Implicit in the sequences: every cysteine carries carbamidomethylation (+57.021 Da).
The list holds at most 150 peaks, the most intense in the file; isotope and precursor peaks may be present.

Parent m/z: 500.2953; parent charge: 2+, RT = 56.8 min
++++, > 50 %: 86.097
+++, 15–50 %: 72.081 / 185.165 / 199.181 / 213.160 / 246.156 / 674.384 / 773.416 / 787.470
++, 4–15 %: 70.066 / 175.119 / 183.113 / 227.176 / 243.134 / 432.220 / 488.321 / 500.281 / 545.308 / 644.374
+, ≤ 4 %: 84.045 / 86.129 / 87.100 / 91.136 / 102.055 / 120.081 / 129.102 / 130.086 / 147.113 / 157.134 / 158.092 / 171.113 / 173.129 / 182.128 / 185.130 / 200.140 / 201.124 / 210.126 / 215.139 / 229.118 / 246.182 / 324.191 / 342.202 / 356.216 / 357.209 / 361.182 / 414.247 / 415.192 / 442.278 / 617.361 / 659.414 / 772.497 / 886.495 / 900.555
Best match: ILEVLADAR
Confidence: secure, 99%
Modified residues: none
Calculated monoisotopic mass: 998.5760 Da
Mass error: +0.0 ppm
Bonds covered: 8 of 8
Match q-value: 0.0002
Neutral mass: 998.576 Da
Order taken from the database: none
Annotated peaks: {"72.081": "imm. V", "84.045": "imm. E-H2O", "86.097": "imm. L/I", "87.100": "imm. L/I isotope", "102.055": "imm. E", "157.134": "internal-LA-CO", "158.092": "y1-NH3", "175.119": "y1", "185.130": "internal-LA", "199.181": "a2", "201.124": "internal-EV-CO", "215.139": "internal-LE-CO", "227.176": "b2", "229.118": "internal-EV", "243.134": "internal-LE", "246.156": "y2", "324.191": "internal-LEV-H2O", "342.202": "internal-LEV", "356.216": "b3", "361.182": "y3", "415.192": "y4-NH3", "432.220": "y4", "545.308": "y5", "644.374": "y6", "773.416": "y7", "886.495": "y8"}
Further peaks fit a co-eluting peptide: VLLGETVLR (2+, m/z 500.31): b2 213.160, y4 488.321, y5 617.361, y6 674.384, y7 787.470, y8 900.555

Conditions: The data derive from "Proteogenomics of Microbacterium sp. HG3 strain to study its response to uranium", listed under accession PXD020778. Species: Microbacterium sp. Recorded for this sample: strain: HG3. Proteins were subjected to digestion with trypsin. Acquired on Q Exactive HF.